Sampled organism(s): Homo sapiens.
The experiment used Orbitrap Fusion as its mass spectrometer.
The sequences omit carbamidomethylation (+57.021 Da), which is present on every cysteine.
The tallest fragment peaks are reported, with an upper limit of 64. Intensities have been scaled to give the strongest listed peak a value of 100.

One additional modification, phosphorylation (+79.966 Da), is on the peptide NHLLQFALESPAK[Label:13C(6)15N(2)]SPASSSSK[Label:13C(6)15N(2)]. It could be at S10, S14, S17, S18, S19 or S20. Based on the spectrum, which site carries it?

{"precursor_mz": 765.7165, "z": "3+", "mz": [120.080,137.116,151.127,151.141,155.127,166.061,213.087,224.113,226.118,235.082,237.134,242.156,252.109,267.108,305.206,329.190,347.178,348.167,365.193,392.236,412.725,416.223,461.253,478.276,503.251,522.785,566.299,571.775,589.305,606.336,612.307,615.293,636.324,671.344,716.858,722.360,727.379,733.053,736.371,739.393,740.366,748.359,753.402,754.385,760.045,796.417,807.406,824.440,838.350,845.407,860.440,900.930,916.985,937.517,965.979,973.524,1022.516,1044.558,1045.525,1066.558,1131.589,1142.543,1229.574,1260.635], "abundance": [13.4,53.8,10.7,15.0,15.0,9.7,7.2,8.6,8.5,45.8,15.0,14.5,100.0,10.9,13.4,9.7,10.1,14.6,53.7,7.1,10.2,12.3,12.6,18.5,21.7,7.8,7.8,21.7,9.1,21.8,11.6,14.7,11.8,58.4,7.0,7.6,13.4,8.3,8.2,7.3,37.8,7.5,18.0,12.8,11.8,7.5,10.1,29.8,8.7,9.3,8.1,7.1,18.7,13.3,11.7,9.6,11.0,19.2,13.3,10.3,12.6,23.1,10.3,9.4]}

The peptide is NHLLQFALESPAK[Label:13C(6)15N(2)]S[Phospho]PASSSSK[Label:13C(6)15N(2)], with the modification on S14. Compatible with y5 at 503.251 and y7 at 671.344: S14. Not compatible: S17. y11^2 at 571.775, y8 at 838.350 and y11 at 1142.543 will fit S14 but will not fit S10. y4 at 416.223, y5 at 503.251 and y7 at 671.344: consistent with S14, not with S18.

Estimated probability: 99%
Peak identities:
ion	m/z
y1	155.127
y2	242.156
y3	329.190
y4	416.223
y5	503.251
y7	671.344
y8	838.350
y11	1142.543
y11^2	571.775
y12	1229.574
y12^2	615.293
y16^2	845.407
y18^2	965.979
y19^2	1022.516
b2	252.109
b3	365.193
b4	478.276
b5	606.336
b6	753.402
b7	824.440
b7^2	412.725
b8	937.517
b9	1066.558
y1-18	137.116
y8-98	740.366
y11-98	1044.558
y11-98^2	522.785
y12-98	1131.589
y12-98^2	566.299
y13-98	1260.635
y16-98^2	796.417
y17-98^2	860.440
y17-17^2	900.930
y18-98^2	916.985
y19-98^2	973.524
b2-17	235.082
b3-18	347.178
b3-17	348.167
b4-17	461.253
b5-17	589.305
b7-17	807.406
a2	224.113
precursor-98^3	733.053
precursor-17^3	760.045
int(PAK[Label:13C(6)15N(2)])	305.206
int(SPAK[Label:13C(6)15N(2)])	392.236
F immonium	120.080